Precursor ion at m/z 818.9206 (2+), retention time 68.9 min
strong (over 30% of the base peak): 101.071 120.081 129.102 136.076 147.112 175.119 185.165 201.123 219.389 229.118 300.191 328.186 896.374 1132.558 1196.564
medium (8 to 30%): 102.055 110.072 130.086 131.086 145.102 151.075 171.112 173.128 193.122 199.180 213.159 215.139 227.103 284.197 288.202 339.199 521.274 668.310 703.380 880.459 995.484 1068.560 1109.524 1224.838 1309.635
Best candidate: LDVLSNDLVM[Oxidation]NM[Oxidation]LK
Confidence in the match: secure
Competing matches: -
Theoretical neutral mass: 1635.8212 Da
Mass error: +3.3 ppm
Matched intensity: 44%
Bond coverage: 9 of 13
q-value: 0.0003
Residues whose order the peaks leave open: L1-D2, L8-V9, N11-L13
Ions assigned:
y1-H2O 129.102
y1-NH3 130.086
y1 147.112
a2 201.123
b2 229.118
a3 300.191
b3 328.186
y4 521.274
y5 668.310
y6-CH4SO 703.380
y7 880.459
y8 995.484
y9 1109.524
y10-CH4SO 1132.558
y10 1196.564
y11 1309.635

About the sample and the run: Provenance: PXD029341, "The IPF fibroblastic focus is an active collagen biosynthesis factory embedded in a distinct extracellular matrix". This one is from Homo sapiens. The sample: material: lung tissue, laser capture microdissected; clinical group: non-fibrotic control. Proteolytic enzyme: trypsin. These are HCD spectra acquired on Q Exactive HF.